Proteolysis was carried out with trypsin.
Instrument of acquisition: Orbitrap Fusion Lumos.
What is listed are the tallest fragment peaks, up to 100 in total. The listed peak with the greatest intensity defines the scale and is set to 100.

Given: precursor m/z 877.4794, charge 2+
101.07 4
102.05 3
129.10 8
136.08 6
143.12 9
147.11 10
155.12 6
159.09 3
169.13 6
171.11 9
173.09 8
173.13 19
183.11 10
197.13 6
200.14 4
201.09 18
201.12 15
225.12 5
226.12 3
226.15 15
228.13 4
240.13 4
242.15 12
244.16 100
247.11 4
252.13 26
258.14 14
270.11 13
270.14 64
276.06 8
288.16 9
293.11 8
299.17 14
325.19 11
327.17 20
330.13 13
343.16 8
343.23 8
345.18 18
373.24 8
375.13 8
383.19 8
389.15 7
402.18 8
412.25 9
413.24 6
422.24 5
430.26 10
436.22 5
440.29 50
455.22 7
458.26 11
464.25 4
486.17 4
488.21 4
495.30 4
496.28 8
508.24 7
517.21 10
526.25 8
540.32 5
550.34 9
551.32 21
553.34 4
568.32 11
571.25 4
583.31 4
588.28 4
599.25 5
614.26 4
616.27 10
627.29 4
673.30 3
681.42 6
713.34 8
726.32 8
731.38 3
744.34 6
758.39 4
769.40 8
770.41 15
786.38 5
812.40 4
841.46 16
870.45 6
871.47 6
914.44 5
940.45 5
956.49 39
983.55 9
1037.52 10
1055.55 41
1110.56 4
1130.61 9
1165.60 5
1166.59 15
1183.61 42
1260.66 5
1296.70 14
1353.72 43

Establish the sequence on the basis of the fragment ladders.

The neutral mass calculated from the precursor m/z 877.4794 and charge 2+ is 1752.944 Da.

y series | from C-terminus | start H2O + H+ (19.018):
y1 147.11: +128.09 = K
y2 244.16: +97.05 = P
y3 343.23: +99.07 = V
y4 440.29: +97.06 = P
y6 681.42: +241.13 = a mass that would fit L/I + Q
y7 841.46: +160.04 = C(+57.02)
y8 956.49: +115.03 = D
y9 1055.55: +99.06 = V
y10 1183.61: +128.06 = Q
y11 1296.70: +113.09 = L/I
y12 1353.72: +57.02 = G
Delta mass, final y ion to intact peptide (MH+): 400.23 = a stretch of undetermined residues

b series, reading in from the N-terminus, initial value a proton (1.007):
b2 201.12: +200.11 = a mass that would fit L/I + S, or T + V
b3 288.16: +87.04 = S
b5 458.26: +170.10 = a mass that would fit A + V, or G + L/I

Given the precursor mass, the b ion at 288.16 and the y ion at 1353.72 break bonds that are 113.08 apart: L/I

Result: (200.11 Da)SLGLQVDC[Carbamidomethyl](241.13 Da)PVPK, incomplete where a mass is shown. Mass does not tell L from I, so L stands for either.

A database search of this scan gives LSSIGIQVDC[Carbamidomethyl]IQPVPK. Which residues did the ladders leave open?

LS accounts for the 200.11 gap (calc. 200.116).
IQ accounts for the 241.13 gap (calc. 241.143).
Calculated mass 1752.944 Da; observed 1752.944 Da.

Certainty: secure, 99%
Identified fragments: {"101.07": "Imm-Q", "129.10": "y1-18", "143.12": "int IG-28", "147.11": "y1", "169.13": "int PV-28", "171.11": "int IG", "173.13": "a2", "183.11": "b2-18", "197.13": "int PV", "200.14": "int QV-28", "201.12": "b2", "226.12": "int QP", "226.15": "y2-18", "228.13": "int QV", "240.13": "int SIG-18", "242.15": "int IQ", "244.16": "y2", "258.14": "int SIG", "270.14": "b3-18", "276.06": "int DC[Carbamidomethyl]", "288.16": "b3", "299.17": "int GIQ", "325.19": "int QPV", "343.16": "int QVD", "343.23": "y3", "345.18": "int SSIG", "389.15": "int DC[Carbamidomethyl]I", "402.18": "int C[Carbamidomethyl]IQ", "412.25": "int IGIQ", "422.24": "int QPVP", "430.26": "a5", "440.29": "y4", "458.26": "b5", "517.21": "int DC[Carbamidomethyl]IQ", "551.32": "y5-17", "553.34": "b6-18", "583.31": "y10-18(2+)", "681.42": "y6", "841.46": "y7", "956.49": "y8", "1055.55": "y9", "1165.60": "y10-18", "1166.59": "y10-17", "1183.61": "y10", "1296.70": "y11", "1353.72": "y12"}